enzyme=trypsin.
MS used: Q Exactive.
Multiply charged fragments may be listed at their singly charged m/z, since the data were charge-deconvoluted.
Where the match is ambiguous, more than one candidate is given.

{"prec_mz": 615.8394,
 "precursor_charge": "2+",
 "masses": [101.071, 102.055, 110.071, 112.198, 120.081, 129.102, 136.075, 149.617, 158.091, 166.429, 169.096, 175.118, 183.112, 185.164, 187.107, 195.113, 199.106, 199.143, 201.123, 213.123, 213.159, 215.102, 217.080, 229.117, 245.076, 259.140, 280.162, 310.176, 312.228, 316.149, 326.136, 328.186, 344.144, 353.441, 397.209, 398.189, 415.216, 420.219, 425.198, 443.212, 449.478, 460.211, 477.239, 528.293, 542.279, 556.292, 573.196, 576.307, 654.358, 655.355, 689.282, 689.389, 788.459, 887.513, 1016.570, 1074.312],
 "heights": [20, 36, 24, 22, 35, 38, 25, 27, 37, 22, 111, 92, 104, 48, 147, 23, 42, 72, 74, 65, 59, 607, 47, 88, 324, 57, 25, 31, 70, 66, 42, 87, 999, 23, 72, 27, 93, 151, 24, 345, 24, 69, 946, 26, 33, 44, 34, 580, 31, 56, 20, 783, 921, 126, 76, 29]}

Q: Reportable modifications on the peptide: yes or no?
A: No reportable modification.

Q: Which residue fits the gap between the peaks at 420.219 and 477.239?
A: Subtraction gives 57.020, which matches the residue mass of glycine (G) (57.021).

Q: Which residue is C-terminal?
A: R, arginine.

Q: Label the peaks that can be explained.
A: y1 (175.118) | y4 (420.219) | y5 (477.239) | y6 (576.307) | y7 (689.389) | y8 (788.459) | y10 (1016.570) | b2 (215.102) | b3 (344.144) | b4 (443.212) | b5 (542.279) | y1-NH3 (158.091) | y2-NH3 (259.140) | y5-NH3 (460.211) | b3-H2O (326.136) | b4-H2O (425.198) | a2 (187.107) | a3 (316.149) | a4 (415.216) | int VL-CO (185.164) | int VV (199.143) | int EV-CO (201.123) | int VL (213.159) | int DE-CO (217.080) | int EV (229.117) | int DE (245.076) | int EVV-H2O (310.176) | int VVL (312.228) | int EVV (328.186) | imm E (102.055)

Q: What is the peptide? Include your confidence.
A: VDEVVLVGGSTR
Confidence in the match: 0.99